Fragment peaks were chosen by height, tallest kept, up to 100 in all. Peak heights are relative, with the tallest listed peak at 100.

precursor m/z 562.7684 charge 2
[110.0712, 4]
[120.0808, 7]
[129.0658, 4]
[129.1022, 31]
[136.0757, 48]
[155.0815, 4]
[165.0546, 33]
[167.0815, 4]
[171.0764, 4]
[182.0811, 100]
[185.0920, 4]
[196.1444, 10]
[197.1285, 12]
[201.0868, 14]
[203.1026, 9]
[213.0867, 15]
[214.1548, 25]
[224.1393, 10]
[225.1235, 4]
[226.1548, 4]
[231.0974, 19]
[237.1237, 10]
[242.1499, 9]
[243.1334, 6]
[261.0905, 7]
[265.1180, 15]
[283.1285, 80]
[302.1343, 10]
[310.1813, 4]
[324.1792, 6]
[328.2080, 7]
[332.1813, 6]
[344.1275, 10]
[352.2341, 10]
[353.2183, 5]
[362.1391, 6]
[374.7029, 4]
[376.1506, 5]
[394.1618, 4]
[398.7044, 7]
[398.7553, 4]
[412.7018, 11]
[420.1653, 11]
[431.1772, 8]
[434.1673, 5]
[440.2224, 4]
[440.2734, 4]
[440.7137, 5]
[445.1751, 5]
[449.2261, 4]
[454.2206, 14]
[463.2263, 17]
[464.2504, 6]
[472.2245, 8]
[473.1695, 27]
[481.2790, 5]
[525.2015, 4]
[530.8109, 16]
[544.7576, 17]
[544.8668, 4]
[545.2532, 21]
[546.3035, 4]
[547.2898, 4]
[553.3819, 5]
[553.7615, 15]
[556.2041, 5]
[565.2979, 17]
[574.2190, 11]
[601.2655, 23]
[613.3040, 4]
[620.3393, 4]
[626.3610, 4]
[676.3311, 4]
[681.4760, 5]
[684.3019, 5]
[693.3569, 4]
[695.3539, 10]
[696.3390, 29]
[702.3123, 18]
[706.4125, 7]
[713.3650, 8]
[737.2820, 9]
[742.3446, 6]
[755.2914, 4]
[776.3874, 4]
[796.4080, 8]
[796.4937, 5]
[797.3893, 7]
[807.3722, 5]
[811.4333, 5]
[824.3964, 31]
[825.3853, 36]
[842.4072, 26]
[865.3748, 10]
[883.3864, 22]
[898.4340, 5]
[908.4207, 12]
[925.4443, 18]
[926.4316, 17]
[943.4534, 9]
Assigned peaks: {"136.08": "Imm-Y", "182.08": "y1", "185.09": "int(PD-28)", "203.10": "int(ET-28)", "213.09": "int(PD)", "214.15": "a2", "224.14": "b2-18", "225.12": "b2-17", "226.15": "int(KP)", "231.10": "int(ET)", "242.15": "b2", "261.09": "int(ME)", "265.12": "y2-18", "283.13": "y2", "344.13": "int(PDM)", "352.23": "b3-18", "353.22": "b3-17", "362.14": "int(MET)", "394.16": "y3-18", "412.70": "b7-18(2+)", "463.23": "b8-18(2+)", "472.22": "int(KPDM)", "473.17": "int(PDME)", "525.20": "y4-18", "553.76": "precursor-18(2+)", "565.30": "b5-17", "574.22": "int(PDMET)", "695.35": "b6-18", "696.34": "b6-17", "713.37": "b6", "737.28": "y6-18", "755.29": "y6", "824.40": "b7-18", "825.39": "b7-17", "842.41": "b7", "865.37": "y7-18", "883.39": "y7", "925.44": "b8-18", "926.43": "b8-17", "943.45": "b8"}
Likeliest peptide: QIKPDMETY
Confidence: near certain, 99%
PTMs: none
Calculated mass: 1123.5220 Da
Share of listed intensity explained: 60%
Protein: Pre-mRNA-splicing factor SYF2 (SYF2, O95926)
Protein's organism: Homo sapiens
Precursor neutral mass: 1123.522 Da
Stretches of unproven order: Q1-I2, P4-M6

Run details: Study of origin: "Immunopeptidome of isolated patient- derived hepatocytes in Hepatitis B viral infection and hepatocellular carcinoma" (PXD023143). The analysed material came from Homo sapiens. Sample conditions: extract: HLA-I bound peptides (immunoprecipitation). The experiment did not involve protease digestion of the sample. These are HCD spectra acquired on Orbitrap Fusion Lumos.